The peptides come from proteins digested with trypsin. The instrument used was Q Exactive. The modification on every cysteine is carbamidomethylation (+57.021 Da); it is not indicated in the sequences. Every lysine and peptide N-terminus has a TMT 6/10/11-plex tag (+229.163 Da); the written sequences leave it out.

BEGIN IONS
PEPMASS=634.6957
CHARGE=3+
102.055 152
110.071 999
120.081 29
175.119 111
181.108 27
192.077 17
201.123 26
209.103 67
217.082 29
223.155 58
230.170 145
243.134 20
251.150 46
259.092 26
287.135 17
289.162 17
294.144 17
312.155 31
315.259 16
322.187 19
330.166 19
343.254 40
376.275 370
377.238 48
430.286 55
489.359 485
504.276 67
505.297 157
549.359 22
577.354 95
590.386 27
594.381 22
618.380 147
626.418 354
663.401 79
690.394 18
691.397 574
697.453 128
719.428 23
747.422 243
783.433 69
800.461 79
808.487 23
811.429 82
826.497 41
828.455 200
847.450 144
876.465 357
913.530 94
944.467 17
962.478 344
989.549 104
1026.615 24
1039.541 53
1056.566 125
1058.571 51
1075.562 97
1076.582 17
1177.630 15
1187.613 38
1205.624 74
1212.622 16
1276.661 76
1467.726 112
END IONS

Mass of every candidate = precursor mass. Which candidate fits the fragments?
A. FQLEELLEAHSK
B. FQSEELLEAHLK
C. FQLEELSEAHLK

C fits best.

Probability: 99%
Ion assignments: imm E at 102.06, imm H at 110.07, imm F at 120.08, int AH-CO at 181.11, int LS at 201.12, int AH at 209.10, int SE at 217.08, int HL-CO at 223.16, tag ion at 230.17, int LE at 243.13, int HL at 251.15, int EE at 259.09, int ELS-H2O at 312.16, int AHL at 322.19, int ELS at 330.17, y1+ at 376.28, b1+ at 377.24, y2+ at 489.36, b2+ at 505.30, a3+ at 590.39, b3+ at 618.38, y3+ at 626.42, y10-H2O++ at 690.39, y4+ at 697.45, a4+ at 719.43, b4+ at 747.42, y5-H2O+ at 808.49, y5+ at 826.50, b5+ at 876.47, y6+ at 913.53, b6+ at 989.55, y7+ at 1026.62, b7-H2O+ at 1058.57, b7+ at 1076.58, a8+ at 1177.63, b8-H2O+ at 1187.61, b8+ at 1205.62, b9+ at 1276.66